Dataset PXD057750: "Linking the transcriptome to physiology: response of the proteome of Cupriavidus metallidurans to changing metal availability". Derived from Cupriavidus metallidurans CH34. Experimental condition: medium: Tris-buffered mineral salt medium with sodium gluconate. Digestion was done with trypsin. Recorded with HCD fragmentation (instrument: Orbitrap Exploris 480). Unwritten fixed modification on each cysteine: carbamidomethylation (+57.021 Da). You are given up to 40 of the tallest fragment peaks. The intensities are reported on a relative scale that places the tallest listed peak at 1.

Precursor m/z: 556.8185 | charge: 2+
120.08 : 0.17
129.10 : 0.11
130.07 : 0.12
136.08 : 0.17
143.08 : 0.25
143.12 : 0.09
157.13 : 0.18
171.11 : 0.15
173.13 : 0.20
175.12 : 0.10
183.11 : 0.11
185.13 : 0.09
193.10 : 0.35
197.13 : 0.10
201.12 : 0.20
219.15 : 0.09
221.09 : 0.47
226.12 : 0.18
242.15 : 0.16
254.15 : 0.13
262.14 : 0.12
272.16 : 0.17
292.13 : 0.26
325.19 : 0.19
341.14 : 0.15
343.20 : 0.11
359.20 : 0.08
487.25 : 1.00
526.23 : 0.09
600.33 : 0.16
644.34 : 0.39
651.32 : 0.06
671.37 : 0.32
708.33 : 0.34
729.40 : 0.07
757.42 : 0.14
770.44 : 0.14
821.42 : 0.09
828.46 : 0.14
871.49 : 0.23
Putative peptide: AAVTVALPQDK (0.99)
Mods: none
Calculated monoisotopic mass: 1111.6237 Da
Precursor mass error: -1.1 ppm
Matched intensity: 42%
Bond coverage: 7 of 10
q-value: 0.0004
Species: Cupriavidus metallidurans
Peptide ends: one end was not made by the enzyme
Order taken from the database: P8-Q9, D10-K11
Ion assignments: y1-H2O at 129.10; b2 at 143.08; b3 at 242.15; internal-AVT-H2O at 254.15; y2 at 262.14; internal-AVT at 272.16; b4-H2O at 325.19; internal-PQD at 341.14; b4 at 343.20; y4 at 487.25; y5 at 600.33; y6 at 671.37; y7 at 770.44; y8 at 871.49